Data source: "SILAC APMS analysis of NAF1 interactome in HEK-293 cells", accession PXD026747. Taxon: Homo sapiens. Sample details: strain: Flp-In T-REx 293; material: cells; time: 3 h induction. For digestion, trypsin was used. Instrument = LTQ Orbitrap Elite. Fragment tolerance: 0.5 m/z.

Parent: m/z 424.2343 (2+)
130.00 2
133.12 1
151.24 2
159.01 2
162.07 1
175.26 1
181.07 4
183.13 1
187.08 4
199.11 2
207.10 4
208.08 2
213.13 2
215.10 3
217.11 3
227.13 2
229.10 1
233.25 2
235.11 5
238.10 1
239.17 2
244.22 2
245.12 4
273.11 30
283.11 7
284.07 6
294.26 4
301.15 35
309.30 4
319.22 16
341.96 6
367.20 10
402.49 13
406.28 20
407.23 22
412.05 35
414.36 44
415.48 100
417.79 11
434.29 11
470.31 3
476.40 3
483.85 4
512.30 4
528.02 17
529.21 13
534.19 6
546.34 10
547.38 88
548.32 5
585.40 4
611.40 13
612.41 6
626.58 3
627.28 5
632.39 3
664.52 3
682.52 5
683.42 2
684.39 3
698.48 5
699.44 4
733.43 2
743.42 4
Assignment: NWLDPAK[Label:2H(4)]
Conf.: 0.99
Formula: C39H54[2H]4N10O11
Calculated mass: 846.4538 Da
Error: +0.3 ppm
Matched intensity: 55%
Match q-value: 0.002
Observed mass: 846.454 Da
Annotated peaks: y3 at 319.22, y4 at 434.29, y5 at 547.38, y6 at 733.43, y6²⁺ at 367.20, b2 at 301.15, b3 at 414.36, b2-H2O at 283.11, b4-NH3 at 512.30, a2 at 273.11, p-H2O²⁺ at 415.48, y5 isotope at 548.32